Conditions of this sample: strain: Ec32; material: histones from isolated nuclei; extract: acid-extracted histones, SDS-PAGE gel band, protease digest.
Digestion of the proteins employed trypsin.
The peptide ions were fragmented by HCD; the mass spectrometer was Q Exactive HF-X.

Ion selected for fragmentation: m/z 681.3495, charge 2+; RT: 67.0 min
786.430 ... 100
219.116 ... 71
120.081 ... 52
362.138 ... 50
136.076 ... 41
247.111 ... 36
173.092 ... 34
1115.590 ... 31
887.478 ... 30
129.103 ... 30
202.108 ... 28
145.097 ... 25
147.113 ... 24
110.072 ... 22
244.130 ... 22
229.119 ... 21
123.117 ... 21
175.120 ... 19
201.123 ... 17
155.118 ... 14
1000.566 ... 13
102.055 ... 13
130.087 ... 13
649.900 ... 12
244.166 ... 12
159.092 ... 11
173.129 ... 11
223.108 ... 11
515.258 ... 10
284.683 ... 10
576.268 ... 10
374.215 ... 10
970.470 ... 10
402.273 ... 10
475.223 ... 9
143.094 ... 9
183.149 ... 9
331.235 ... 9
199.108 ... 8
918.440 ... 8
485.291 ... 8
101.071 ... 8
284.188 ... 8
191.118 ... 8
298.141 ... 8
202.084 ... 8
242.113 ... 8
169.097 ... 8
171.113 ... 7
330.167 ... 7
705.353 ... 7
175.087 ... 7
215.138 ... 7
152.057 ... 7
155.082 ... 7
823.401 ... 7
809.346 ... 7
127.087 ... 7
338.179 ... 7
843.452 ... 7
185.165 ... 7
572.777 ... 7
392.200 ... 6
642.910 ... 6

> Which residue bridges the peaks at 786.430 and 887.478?
The gap is 101.048, which matches threonine (T), residue mass 101.048.

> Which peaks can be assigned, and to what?
y1+	175.120
y4+	374.215
y8+	786.430
y9+	887.478
y10+	1000.566
y11+	1115.590
b2+	247.111
b3+	362.138
b4+	475.223
b5+	576.268
b3-CH4SO+	298.141
b9-H2O+	970.470
a2+	219.116
int DLT	330.167

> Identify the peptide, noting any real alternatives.
M[Oxidation]VDLTPMAIAAGR (prob. 99%)

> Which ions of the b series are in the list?
b2, b3, b4 and b5.

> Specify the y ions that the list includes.
y1, y4, y8, y9, y10 and y11.

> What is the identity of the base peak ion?
Identity of m/z 786.430: y8+ - the last 8 residues (PMAIAAGR), charge 1+.

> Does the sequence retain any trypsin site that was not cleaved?
Zero.